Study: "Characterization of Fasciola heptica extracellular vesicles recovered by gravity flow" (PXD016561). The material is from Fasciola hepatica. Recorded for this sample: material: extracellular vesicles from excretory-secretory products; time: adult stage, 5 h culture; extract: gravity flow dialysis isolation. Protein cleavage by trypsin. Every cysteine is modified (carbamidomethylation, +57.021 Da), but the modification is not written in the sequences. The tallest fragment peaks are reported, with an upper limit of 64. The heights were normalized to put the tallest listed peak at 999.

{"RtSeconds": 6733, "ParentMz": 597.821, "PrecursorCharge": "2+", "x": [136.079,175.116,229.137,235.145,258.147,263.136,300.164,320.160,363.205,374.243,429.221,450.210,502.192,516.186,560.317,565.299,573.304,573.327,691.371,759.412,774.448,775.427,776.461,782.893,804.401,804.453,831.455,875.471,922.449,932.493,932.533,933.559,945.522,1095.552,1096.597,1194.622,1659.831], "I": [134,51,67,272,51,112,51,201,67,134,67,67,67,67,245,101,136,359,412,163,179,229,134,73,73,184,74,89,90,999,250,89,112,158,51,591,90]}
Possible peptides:
1. VYGALMWGLGK [high, 99%]
PTMs: none | Chemical formula: C57H87N13O13S | Calculated monoisotopic mass: 1193.6267 Da | Matched intensity: 45% | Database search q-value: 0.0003 | Species: Fasciola hepatica | Neutral mass: 1193.627 Da | Order not shown by the fragments: G8-K11
Peak assignments: y9 = 932.493 | y6 = 691.371 | a2 = 235.145 | y5 = 560.317 | b3 = 320.160 | y7 = 804.453 | y10 = 1095.552 | y4 = 374.243 | b2 = 263.136 | y8 = 875.471